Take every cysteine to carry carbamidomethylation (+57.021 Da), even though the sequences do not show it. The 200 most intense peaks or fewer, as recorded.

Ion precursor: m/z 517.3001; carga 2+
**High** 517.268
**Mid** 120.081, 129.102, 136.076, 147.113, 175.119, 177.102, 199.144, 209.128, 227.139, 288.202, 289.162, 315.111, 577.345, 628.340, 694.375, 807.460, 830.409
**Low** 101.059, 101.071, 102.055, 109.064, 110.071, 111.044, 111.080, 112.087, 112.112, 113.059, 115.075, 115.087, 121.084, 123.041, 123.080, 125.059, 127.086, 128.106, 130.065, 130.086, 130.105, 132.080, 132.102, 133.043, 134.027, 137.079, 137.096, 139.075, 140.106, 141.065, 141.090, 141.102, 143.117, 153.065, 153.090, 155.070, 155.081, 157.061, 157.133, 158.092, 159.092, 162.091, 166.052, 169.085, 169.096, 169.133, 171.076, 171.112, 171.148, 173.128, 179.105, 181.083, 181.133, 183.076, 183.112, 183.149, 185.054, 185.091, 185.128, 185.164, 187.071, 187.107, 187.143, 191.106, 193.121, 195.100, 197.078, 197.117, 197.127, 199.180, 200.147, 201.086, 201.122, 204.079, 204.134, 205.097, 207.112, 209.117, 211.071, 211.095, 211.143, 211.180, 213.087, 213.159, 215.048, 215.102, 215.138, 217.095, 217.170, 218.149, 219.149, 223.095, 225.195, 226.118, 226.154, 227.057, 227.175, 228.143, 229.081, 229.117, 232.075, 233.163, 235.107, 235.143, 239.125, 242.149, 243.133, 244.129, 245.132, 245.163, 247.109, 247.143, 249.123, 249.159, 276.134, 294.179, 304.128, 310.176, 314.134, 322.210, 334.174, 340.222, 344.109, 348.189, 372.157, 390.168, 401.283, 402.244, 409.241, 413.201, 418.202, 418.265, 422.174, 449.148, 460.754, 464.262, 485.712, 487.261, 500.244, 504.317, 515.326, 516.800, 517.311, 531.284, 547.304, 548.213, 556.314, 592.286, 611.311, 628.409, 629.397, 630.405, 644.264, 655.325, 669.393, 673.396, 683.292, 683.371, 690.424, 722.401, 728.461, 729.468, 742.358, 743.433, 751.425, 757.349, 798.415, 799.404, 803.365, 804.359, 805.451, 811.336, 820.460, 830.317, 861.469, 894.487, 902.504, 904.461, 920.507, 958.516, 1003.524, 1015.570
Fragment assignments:
102.055	imm(E)
112.112	a(1)
120.081	imm(F)
121.084	imm(F) 13C
129.102	y(1)-H2O
130.086	y(1)-NH3
130.105	y(1)-H2O 13C
140.106	b(1)
147.113	y(1)
199.144	a(2)
200.147	a(2) 13C
201.122	y(4)-NH3^2
209.128	b(2)-H2O
227.139	b(2)
228.143	b(2) 13C
322.210	b(3)-H2O
340.222	b(3)
348.189	int. SIF
418.265	y(4)
547.304	y(5)
694.375	y(6)
807.460	y(7)
894.487	y(8)
Candidate peptides:
* (+26.02)-LSIFETGIK (uncertain, 45%)
Neutral mass: 1032.586 Da

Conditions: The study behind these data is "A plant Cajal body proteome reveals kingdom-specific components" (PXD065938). The biological material was derived from Nicotiana benthamiana. Sample details: material: leaf nuclear fractions and isolated Cajal bodies; extract: fluorescence-activated sorted nuclei and particles, crosslink reversed; method: label-free, Orbitrap Exploris 480, top20 HCD; pooled peak list. Digestion: trypsin. The software merged each recognised isotope cluster into one peak at charge 1.